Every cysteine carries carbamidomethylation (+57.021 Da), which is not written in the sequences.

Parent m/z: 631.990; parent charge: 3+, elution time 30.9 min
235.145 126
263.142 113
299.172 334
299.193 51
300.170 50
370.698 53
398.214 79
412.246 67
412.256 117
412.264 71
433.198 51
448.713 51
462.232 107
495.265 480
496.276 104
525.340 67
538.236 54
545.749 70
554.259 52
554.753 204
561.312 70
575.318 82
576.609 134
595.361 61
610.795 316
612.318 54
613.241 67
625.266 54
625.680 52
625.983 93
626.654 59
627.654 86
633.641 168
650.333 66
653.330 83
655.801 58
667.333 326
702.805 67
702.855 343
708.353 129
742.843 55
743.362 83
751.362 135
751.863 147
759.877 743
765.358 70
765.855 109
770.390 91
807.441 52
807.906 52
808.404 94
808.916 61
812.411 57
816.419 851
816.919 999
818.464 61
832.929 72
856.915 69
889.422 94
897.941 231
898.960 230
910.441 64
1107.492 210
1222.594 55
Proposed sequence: VYINALLSMQEHPHNK
Conf.: 95%
Calculated monoisotopic mass: 1892.9567 Da
Backbone bonds with an ion: 10 of 15
Measured neutral mass: 1892.948 Da
Order not shown by the fragments: S8-M9, Q10-H12, H14-K16
Identified fragments:
235.145 126 a2
263.142 113 b2
299.172 334 int INA
299.193 51 n/a
300.170 50 n/a
370.698 53 n/a
398.214 79 y3
412.246 67 n/a
412.256 117 int INAL
412.264 71 n/a
433.198 51 n/a
448.713 51 n/a
462.232 107 int YINA
495.265 480 y4
496.276 104 n/a
525.340 67 n/a
538.236 54 n/a
545.749 70 y9-NH3++
554.259 52 y9++
554.753 204 n/a
561.312 70 b5
575.318 82 n/a
576.609 134 n/a
595.361 61 n/a
610.795 316 y10++
612.318 54 n/a
613.241 67 n/a
625.266 54 n/a
625.680 52 n/a
625.983 93 prec-H2O+++
626.654 59 n/a
627.654 86 n/a
633.641 168 n/a
650.333 66 n/a
653.330 83 n/a
655.801 58 n/a
667.333 326 y11++
702.805 67 n/a
702.855 343 y12++
708.353 129 n/a
742.843 55 n/a
743.362 83 y6-H2O
751.362 135 y13-NH3++
751.863 147 y13-NH3++ isotope
759.877 743 y13++
765.358 70 n/a
765.855 109 n/a
770.390 91 n/a
807.441 52 n/a
807.906 52 y14-NH3++
808.404 94 b14-H2O++
808.916 61 n/a
812.411 57 n/a
816.419 851 y14++
816.919 999 y14++ isotope
818.464 61 n/a
832.929 72 n/a
856.915 69 n/a
889.422 94 y7
897.941 231 y15++
898.960 230 n/a
910.441 64 n/a
1107.492 210 y9
1222.594 55 n/a

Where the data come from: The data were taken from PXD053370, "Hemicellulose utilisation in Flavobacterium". Sample: Flavobacterium sp. F52. The sample: strain: DSM2064 (UW101); material: whole cells; medium: minimal A medium with xyloglucan. enzyme=trypsin. Acquisition instrument: Orbitrap Fusion.